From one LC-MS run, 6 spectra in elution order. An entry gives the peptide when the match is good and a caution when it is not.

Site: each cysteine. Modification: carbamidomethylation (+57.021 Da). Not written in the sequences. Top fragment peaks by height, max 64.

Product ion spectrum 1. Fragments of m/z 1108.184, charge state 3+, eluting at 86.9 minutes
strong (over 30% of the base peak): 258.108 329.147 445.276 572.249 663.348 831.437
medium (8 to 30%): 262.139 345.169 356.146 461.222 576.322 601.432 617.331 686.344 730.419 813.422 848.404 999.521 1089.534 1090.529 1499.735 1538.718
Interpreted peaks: 258.11 -> b3, 329.15 -> b4, 356.15 -> internal PEE, 617.33 -> y5, 730.42 -> y6, 999.52 -> y9, 1499.74 -> y14
Putative IDs:
#1 DAAAVEAPEEAAGSDTAAGHGVDQTPGDISQVQR isolated at M+2 (0.60)
#2 something unlisted (0.40)
Measured neutral mass: 3321.530 Da (M+2 peak)

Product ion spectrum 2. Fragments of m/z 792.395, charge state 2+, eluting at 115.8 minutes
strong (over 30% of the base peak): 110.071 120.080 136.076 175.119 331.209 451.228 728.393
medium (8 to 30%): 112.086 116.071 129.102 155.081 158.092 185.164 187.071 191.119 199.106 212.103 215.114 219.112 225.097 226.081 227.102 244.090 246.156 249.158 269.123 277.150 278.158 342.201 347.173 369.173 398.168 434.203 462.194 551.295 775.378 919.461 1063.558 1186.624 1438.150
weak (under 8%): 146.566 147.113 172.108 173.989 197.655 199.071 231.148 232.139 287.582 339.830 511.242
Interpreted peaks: 112.09 -> immonium R-NH3, 136.08 -> immonium Y, 155.08 -> b2, 158.09 -> y1-NH3, 175.12 -> y1, 212.10 -> b3, 226.08 -> internal GGE-H2O, 244.09 -> internal GGE, 269.12 -> b4, 398.17 -> b5, 451.23 -> y8-H2O^2, 551.30 -> y4, 919.46 -> y8, 1186.62 -> y11
Putative IDs:
#1 PGGGEPGLPAAEVYNR (0.85)
#2 something unlisted (0.15)
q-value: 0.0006; Protein match: Uncharacterized protein (CHLRE_03g212305v5, A0A2K3DZW8); Taxon: Chlamydomonas reinhardtii; Measured neutral mass: 1582.775 Da; Termini: one end was not made by the enzyme; Residues the ladder does not order: P1-G2, P6-L8, P9-E12, V13-N15

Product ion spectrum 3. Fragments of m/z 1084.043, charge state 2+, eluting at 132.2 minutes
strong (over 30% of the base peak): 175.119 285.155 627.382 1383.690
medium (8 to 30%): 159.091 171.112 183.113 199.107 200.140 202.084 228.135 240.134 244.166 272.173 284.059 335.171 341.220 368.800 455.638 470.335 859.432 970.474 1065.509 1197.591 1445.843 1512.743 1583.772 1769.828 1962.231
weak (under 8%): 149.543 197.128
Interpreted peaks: 159.09 -> immonium W, 171.11 -> b2, 175.12 -> y1, 285.16 -> b3, 1383.69 -> y12, 1512.74 -> y13, 1583.77 -> y14, 1769.83 -> y15
Putative IDs:
#1 VANIWAEPSHNEETLSTLR (0.90)
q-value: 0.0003; Measured neutral mass: 2166.071 Da; Termini: one end was not made by the enzyme; Residues the ladder does not order: V1-A2, P8-L18

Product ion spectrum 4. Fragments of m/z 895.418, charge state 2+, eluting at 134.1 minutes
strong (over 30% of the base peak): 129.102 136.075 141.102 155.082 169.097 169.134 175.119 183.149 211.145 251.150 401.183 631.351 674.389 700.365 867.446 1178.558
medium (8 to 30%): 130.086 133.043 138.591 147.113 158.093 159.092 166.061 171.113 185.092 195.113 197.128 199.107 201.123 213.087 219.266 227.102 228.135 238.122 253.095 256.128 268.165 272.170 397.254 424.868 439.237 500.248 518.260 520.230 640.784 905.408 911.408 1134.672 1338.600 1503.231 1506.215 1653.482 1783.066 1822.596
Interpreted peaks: 133.04 -> immonium C(cam), 136.08 -> immonium Y, 141.10 -> a2, 158.09 -> y1-NH3, 169.10 -> b2, 175.12 -> y1, 228.14 -> a3, 238.12 -> b3-H2O, 256.13 -> b3, 268.17 -> internal PAV, 520.23 -> y4, 911.41 -> y7, 1178.56 -> y10, 1338.60 -> y11
Putative IDs:
#1 PASPVCPAVYLDCQGR (0.90)
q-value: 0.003; Protein match: Flagellar associated protein (CHLRE_02g081050v5, A0A2K3E0J7); Taxon: Chlamydomonas reinhardtii; Measured neutral mass: 1788.821 Da; Termini: one end was not made by the enzyme; Residues the ladder does not order: P1-A2, P4-V5, P7-V9, Y10-D12, C13-G15

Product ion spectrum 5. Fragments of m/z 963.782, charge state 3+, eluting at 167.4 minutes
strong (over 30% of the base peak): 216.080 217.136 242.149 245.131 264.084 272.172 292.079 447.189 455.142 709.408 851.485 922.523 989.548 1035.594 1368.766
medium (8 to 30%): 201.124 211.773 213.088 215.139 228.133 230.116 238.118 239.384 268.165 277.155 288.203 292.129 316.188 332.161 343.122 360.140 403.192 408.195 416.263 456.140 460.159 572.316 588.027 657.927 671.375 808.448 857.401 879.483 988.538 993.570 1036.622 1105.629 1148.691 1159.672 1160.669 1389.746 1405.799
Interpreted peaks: 264.08 -> a2, 292.08 -> b2, 408.20 -> internal MYI, 416.26 -> y3, 455.14 -> b3, 709.41 -> y6, 851.49 -> y8, 922.52 -> y9, 1148.69 -> y11, 1368.77 -> y13
Putative IDs:
#1 CMYIQSGDTSDFDGYLIAAAGHVIQR isolated at M+1 (0.65)
#2 CMYIQ[+0.9840]SGDTSDFDGYLIAAAGHVIQR (0.25)
Protein match: Nuclear gene (Q39605); Taxon: Chlamydomonas reinhardtii; Measured neutral mass: 2888.324 Da (M+1 peak)

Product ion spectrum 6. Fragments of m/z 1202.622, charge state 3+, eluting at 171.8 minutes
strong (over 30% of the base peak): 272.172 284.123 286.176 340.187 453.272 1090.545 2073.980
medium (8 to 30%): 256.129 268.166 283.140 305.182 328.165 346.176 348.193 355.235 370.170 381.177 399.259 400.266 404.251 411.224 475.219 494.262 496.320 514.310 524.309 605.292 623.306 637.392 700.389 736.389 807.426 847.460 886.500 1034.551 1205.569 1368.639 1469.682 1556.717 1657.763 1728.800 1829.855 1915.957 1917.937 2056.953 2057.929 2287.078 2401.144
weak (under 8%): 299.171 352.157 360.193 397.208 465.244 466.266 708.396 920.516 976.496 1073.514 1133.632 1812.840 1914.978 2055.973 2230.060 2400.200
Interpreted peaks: 268.17 -> b3-H2O, 272.17 -> y2, 284.12 -> internal PGE, 286.18 -> b3, 299.17 -> internal ALGG, 328.17 -> internal PFT-H2O, 340.19 -> internal EPL, 346.18 -> internal PFT, 355.24 -> internal LALG, 381.18 -> internal PGEP, 397.21 -> internal LPGE, 399.26 -> b4, 400.27 -> y3, 453.27 -> internal PLEL, 494.26 -> internal PGEPL, 514.31 -> y4, 524.31 -> internal PLELA, 605.29 -> internal PFTATS, 623.31 -> internal PGEPLE, 637.39 -> internal PLELAL, 700.39 -> y5, 847.46 -> y6, 976.50 -> y7, 1073.51 -> y8-NH3, 1090.55 -> y8, 1205.57 -> y9, 1368.64 -> y10, 1469.68 -> y11, 1556.72 -> y12, 1657.76 -> y13, 1728.80 -> y14, 1812.84 -> y15-NH3, 1829.86 -> y15, 2055.97 -> y17-H2O, 2056.95 -> y17-NH3, 2073.98 -> y17, 2230.06 -> y19, 2287.08 -> y20
Putative IDs:
#1 TALLPGEPLELALGGVPFTATSTYDNEFWNKPR isolated at M+1 (0.99)
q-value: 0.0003; Protein match: Uncharacterized protein (CHLRE_12g545850v5, A8IY81); Taxon: Chlamydomonas reinhardtii; Measured neutral mass: 3604.844 Da (M+1 peak); Residues the ladder does not order: T1-L3, P5-L13, G15-V16, P17-F18, P32-R33

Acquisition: Species of origin: Chlamydomonas reinhardtii. Experimental condition: strain: M32; genotype: wild type; material: isolated cilia. Proteins were proteolysed with trypsin. Tandem mass spectra were obtained on Q Exactive HF by means of HCD fragmentation.